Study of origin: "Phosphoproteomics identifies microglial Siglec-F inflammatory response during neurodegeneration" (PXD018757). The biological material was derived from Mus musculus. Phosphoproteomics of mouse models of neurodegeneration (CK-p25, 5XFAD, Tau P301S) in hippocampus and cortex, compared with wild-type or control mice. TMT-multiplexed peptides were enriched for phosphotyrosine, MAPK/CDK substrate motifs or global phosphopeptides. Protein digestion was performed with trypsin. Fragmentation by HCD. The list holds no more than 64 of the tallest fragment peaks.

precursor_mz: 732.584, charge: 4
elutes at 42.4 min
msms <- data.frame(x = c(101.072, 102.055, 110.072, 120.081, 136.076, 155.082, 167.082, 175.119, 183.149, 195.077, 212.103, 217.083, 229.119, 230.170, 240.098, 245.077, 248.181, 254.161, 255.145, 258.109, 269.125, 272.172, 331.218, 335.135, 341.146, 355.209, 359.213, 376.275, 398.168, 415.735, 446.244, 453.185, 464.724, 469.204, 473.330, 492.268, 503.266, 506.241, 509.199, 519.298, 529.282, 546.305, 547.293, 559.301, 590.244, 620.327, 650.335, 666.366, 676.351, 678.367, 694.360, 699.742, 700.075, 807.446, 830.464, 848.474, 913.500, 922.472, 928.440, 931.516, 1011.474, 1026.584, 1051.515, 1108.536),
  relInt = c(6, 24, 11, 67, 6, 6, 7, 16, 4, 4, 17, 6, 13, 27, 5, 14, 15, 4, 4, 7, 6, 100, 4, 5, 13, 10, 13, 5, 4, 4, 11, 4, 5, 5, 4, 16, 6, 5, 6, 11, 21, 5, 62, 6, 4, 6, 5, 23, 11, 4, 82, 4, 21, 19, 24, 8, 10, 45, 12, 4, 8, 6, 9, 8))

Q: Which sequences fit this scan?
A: (+229.16)-ESTFLDEGPNEQEIT(+79.97)PLQHT(+79.97)PR (99%)

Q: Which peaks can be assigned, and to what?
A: immonium Q 101.072, immonium E 102.055, immonium H 110.072, immonium F 120.081, internal GP 155.082, y1 175.119, internal PN 212.103, internal DE-CO 217.083, internal LD 229.119, cleaved tag 230.170, internal EQ-H2O 240.098, internal DE 245.077, y2-H2O 254.161, y2-NH3 255.145, internal EQ 258.109, internal GPN 269.125, y2 272.172, a1 331.218, internal PNE 341.146, y3-H3PO4 355.209, b1 359.213, internal EGPN 398.168, y7-H3PO4 2+ 415.735, b2 446.244, y3 453.185, y7 2+ 464.724, internal PNEQ 469.204, y4-H3PO4 492.268, y8-H3PO4 2+ 506.241, a3 519.298, b3-H2O 529.282, b3 547.293, y4 590.244, y5-H3PO4 620.327, a4 666.366, b4-H2O 676.351, b4 694.360, b5 807.446, y7-H3PO4 830.464, b6 922.472, y7 928.440, y8-H3PO4 1011.474, b7 1051.515, b8 1108.536

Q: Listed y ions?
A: y1, y2, y3, y4 and y7.

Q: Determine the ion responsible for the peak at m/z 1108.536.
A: The identity of the m/z 1108.536 peak is b8: the first 8 residues (ESTFLDEG), charge 1+.